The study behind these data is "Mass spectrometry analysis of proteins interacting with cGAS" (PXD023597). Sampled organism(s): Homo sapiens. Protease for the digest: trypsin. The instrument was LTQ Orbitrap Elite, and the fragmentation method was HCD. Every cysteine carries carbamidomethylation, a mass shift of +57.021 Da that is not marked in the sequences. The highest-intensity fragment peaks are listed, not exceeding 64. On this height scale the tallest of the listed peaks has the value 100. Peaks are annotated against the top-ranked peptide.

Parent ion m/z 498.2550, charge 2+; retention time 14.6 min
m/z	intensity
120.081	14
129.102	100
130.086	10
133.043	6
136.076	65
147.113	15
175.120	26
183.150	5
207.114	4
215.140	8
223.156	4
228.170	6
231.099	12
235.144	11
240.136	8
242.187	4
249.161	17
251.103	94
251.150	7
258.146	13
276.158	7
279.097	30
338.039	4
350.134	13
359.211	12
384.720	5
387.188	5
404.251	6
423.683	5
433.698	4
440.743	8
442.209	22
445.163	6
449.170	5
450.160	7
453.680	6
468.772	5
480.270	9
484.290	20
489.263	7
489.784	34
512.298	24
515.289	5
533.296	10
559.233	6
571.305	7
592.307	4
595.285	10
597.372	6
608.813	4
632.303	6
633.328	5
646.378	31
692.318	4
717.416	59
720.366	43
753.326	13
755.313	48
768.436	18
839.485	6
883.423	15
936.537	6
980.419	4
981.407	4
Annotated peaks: 147.113 y1 +K | 276.158 y2 +E | 404.251 y3 +K | 533.296 y4 +E | 646.378 y5 +L | 717.416 y6 +A | 359.211 y6(2+) | 440.743 y7(2+) +Y | 279.097 b2 +DY | 350.134 b3 +A | 129.102 y1-H2O | 130.086 y1-NH3 | 258.146 y2-H2O | 515.289 y4-H2O | 251.103 a2 | 387.188 int EKE | 136.076 Y immonium
Best candidate: DYALEKEK
Estimated probability: 99%
Modified residues: none
Elemental formula: C44H70N10O16
Mass error: -1.7 ppm
Cleavages seen: 7 of 7
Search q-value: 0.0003
Protein: DNA replication licensing factor MCM7 (MCM7, P33993)
Observed mass: 994.495 Da
Residues the ladder does not order: none